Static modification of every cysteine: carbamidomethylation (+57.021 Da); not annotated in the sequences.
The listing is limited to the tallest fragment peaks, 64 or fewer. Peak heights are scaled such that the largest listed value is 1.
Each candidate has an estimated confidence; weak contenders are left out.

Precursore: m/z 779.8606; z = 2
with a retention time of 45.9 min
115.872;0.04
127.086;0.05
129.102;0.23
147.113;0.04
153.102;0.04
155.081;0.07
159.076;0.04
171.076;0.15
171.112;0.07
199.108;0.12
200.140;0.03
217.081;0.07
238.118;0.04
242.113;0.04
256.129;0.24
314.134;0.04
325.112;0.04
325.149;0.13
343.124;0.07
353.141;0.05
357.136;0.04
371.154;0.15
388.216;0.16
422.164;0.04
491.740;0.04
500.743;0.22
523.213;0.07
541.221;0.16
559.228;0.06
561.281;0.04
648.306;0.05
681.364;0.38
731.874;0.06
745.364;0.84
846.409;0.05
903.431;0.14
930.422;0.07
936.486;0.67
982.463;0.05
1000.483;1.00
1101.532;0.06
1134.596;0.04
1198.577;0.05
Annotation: y5+ at 561.281, y6+ at 648.306, y7+ at 745.364, y8+ at 846.409, y9+ at 903.431, y10+ at 1000.483, y10++ at 500.743, y11+ at 1101.532, y12+ at 1198.577, b2+ at 217.081, b6+ at 559.228, y7-CH4SO+ at 681.364, y10-CH4SO+ at 936.486, y10-H2O+ at 982.463, y10-H2O++ at 491.740, b4-H2O+ at 343.124, b6-H2O+ at 541.221, int(GP-CO) at 127.086, int(GP) at 155.081, int(GT) at 159.076, int(PT-CO) at 171.112, int(PT) at 199.108, int(GPT-H2O) at 238.118, int(SGP) at 242.113, int(GPT) at 256.129
Likeliest peptide: DTSGPTPGTPSPAM(+15.99)AR [0.99]
Molecular formula: C63H103N19O25S
Error: -1.7 ppm
Precursor neutral mass: 1557.707 Da

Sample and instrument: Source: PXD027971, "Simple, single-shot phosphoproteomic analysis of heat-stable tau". Organisms in this study: Macaca mulatta and Rattus norvegicus. Sample details: material: dorsolateral prefrontal cortex; time: 15.5 years of age; age group: young; extract: heat-stable fraction, total lysate (unenriched). The peptides come from proteins digested with trypsin. Measured on Q Exactive.